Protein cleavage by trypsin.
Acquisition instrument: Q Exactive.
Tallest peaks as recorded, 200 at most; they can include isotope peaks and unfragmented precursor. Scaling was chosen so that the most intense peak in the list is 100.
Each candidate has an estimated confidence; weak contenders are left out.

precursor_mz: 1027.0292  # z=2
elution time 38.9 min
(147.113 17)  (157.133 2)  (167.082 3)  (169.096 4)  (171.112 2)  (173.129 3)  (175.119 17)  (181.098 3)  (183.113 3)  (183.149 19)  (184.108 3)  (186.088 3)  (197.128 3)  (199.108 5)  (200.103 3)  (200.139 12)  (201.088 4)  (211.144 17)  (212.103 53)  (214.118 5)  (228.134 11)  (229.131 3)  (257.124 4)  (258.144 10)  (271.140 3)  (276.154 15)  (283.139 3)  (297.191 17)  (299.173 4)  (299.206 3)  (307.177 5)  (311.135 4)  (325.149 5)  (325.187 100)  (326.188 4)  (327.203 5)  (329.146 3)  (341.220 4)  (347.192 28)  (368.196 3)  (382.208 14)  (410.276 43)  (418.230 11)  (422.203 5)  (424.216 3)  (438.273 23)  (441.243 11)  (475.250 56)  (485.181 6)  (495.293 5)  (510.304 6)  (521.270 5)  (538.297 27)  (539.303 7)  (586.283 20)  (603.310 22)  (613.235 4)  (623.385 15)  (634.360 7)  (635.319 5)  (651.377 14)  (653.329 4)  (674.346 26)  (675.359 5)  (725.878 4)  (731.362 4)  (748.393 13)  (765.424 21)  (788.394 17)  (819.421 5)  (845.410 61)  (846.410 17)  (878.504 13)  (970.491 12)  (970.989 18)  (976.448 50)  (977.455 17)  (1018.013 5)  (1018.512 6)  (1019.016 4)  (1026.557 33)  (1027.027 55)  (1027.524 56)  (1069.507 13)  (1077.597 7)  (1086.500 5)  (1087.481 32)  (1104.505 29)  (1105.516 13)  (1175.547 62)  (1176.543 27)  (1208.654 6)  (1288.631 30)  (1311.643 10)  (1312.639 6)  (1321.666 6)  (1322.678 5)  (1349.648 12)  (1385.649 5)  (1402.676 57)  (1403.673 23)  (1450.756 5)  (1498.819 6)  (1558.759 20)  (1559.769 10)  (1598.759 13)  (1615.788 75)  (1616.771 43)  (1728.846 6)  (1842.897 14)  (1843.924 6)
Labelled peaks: 147.113 y1 +K, 276.154 y2 +E, 347.192 y3 +A, 418.230 y4 +A, 475.250 y5 +G, 603.310 y6 +Q, 674.346 y7 +A, 788.394 y8 +N, 845.410 y9 +G, 976.448 y10 +M, 1104.505 y11 +Q, 1175.547 y12 +A, 1288.631 y13 +L, 1402.676 y14 +N, 1558.759 y16 +GV, 1615.788 y17 +G, 1728.846 y18 +I, 1842.897 y19 +N, 970.491 y20(2+) +P, 211.144 b2 +LP, 325.187 b3 +N, 438.273 b4 +I, 495.293 b5 +G, 651.377 b7 +GV, 765.424 b8 +N, 878.504 b9 +L, 1077.597 b11 +AQ, 1208.654 b12 +M, 1450.756 b15 +GNA, 258.144 y2-18, 586.283 y6-17, 1086.500 y11-18, 1087.481 y11-17, 1385.649 y14-17, 1598.759 y17-17, 307.177 b3-18, 634.360 b7-17, 748.393 b8-17, 183.149 a2, 297.191 a3, 410.276 a4, 623.385 a7, 1018.013 precursor-18(2+), 1027.027 precursor(2+), 171.112 internal-IG, 184.108 internal-PN-28, 186.088 internal-NA, 200.103 internal-AQ, 200.139 internal-NI-28, 201.088 internal-AE, 212.103 internal-PN, 214.118 internal-VN, 228.134 internal-NI, 257.124 internal-AQG, 271.140 internal-GVN, 299.173 internal-NLA, 327.203 internal-VNL, 329.146 internal-GAAE, 382.208 internal-PNIG, 538.297 internal-PNIGGV, 326.188 b3 M+1, 539.303 internal-PNIGGV M+1, 846.410 y9 M+1, 970.989 y20(2+) M+1, 977.455 y10 M+1, 1018.512 precursor-18(2+) M+1, 1019.016 precursor-18(2+) M+2, 1027.524 precursor(2+) M+1, 1105.516 y11 M+1, 1176.543 y12 M+1, 1403.673 y14 M+1, 1559.769 y16 M+1
Best hit: LPNIGGVNLAQMGNAQGAAEK, secure, 99%
Modified residues: none
Elemental formula: C86H145N27O29S
Monoisotopic mass: 2052.0422 Da
Precursor error: +0.8 ppm
Cleavages seen: 19 of 20
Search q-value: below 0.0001